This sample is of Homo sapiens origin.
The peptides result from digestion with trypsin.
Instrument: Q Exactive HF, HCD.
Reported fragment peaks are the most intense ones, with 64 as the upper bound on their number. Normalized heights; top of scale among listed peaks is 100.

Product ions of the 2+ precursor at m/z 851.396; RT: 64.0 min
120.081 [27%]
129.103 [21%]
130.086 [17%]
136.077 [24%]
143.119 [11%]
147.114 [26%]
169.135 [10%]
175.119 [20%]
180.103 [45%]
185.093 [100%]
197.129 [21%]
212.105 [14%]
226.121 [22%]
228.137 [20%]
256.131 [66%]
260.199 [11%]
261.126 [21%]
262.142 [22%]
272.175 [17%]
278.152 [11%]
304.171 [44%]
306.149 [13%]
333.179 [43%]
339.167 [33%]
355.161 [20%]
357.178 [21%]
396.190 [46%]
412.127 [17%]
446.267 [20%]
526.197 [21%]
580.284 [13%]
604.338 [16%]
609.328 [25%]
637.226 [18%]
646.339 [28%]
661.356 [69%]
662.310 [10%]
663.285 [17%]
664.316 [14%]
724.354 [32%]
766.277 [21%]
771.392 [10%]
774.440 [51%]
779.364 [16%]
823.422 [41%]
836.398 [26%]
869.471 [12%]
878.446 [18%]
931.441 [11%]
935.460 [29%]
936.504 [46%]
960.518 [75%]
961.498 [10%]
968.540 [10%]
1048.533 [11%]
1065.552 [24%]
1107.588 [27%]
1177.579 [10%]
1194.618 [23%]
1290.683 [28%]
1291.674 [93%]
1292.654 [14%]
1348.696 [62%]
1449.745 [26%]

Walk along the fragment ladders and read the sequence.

The 2+ precursor at m/z 851.396 corresponds to a neutral mass of 1700.777 Da.

From a start of water plus a proton (19.018), the y ions read from the C-terminal end:
y1 147.114: +128.096 = K
y2 262.142: +115.028 = D
y3 333.179: +71.037 = A
y4 446.267: +113.088 = L/I
y5 609.328: +163.061 = Y
y6 724.354: +115.026 = D
y7 823.422: +99.068 = V
y8 936.504: +113.082 = L/I
y9 1065.552: +129.048 = E
Step from the last y ion to MH+: 636.23 = residues not identified by this step

b series, N-terminal residue first, counted from a proton (1.007):
b2 261.126: +260.119 = possibly L/I + M(+15.99), or P + Y (order not shown)
b3 412.127: +151.001 = C(+47.98)
b? 766.277: +354.150 = residues not identified by this step

Across the two ladders, b 412.127 to the complement of y 1065.552: 225.11 = possibly P + Q (order not shown)

Together the steps give [gap 260.119]C[Trioxidation][gap 225.11]ELVDYLADK, with each open stretch written as its mass. Any L could be I.

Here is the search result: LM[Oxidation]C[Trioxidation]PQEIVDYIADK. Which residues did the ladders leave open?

260.119 = LM[Oxidation] (calculated 260.119)
225.11 = PQ (calculated 225.111)
Total: 1700.764 Da calculated, 1700.777 Da from the precursor.

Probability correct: 0.90
Explained peaks: y1-H2O (129.103), y1-NH3 (130.086), imm. Y (136.077), y1 (147.114), b2-CH4SO (197.129), b2 (261.126), y2 (262.142), y3 (333.179), int(PQE) (355.161), b3 (412.127), y4 (446.267), y5 (609.328), y6 (724.354), b6 (766.277), y7 (823.422), y8 (936.504), y9-NH3 (1048.533), y9 (1065.552)